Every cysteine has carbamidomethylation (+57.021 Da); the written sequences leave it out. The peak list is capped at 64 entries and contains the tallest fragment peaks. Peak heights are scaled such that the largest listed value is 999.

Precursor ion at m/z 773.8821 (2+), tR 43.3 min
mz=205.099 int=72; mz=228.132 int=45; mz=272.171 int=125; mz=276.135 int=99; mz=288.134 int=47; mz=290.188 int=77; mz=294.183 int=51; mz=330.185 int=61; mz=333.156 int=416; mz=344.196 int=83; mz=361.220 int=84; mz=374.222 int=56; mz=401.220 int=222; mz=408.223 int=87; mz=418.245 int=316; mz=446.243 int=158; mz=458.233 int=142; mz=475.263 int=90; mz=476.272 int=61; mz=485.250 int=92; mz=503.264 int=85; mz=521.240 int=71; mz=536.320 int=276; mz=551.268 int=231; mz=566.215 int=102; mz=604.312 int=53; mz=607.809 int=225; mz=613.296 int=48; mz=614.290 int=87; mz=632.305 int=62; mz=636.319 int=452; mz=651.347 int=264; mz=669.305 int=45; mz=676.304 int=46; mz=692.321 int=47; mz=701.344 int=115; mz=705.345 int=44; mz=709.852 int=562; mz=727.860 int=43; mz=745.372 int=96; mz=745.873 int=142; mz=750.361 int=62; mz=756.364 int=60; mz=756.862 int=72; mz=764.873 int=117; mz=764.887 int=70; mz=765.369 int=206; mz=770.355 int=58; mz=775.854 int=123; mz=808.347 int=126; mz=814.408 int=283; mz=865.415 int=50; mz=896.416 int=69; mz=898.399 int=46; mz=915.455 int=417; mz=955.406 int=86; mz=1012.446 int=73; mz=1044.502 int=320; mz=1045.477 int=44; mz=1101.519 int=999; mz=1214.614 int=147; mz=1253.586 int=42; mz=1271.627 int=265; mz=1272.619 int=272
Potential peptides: {"GAFGLGETYDKNFK": "99%"}
PTMs: none; Elemental formula: C71H103N17O22; Calculated monoisotopic mass: 1545.7464 Da; Intensity explained: 77%; Bond coverage: 12 of 13; Observed mass: 1545.750 Da; Residues whose order the peaks leave open: F13-K14
Explained peaks: 205.099 [int. FG], 276.135 [b3], 294.183 [y2], 333.156 [b4], 408.223 [y3], 418.245 [a5], 446.243 [b5], 458.233 [y7^2], 485.250 [b6-H2O], 503.264 [b6], 521.240 [int. YDKN], 536.320 [y4], 551.268 [y9^2], 604.312 [a7], 607.809 [y10^2], 614.290 [b7-H2O], 632.305 [b7], 636.319 [y11^2], 651.347 [y5], 692.321 [b13-NH3^2], 701.344 [y12-NH3^2], 709.852 [y12^2], 745.372 [y13^2], 745.873 [y13^2+i], 764.873 [p-H2O^2], 765.369 [p-NH3^2], 814.408 [y6], 896.416 [b9], 915.455 [y7], 1044.502 [y8], 1101.519 [y9], 1214.614 [y10], 1253.586 [b12], 1271.627 [y11], 1272.619 [y11+i]

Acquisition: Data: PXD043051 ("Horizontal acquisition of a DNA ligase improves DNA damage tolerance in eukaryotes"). Origin (species): Adineta vaga. The sample: material: whole animal soluble protein extract. Digest: trypsin. Instrument used: timsTOF Pro.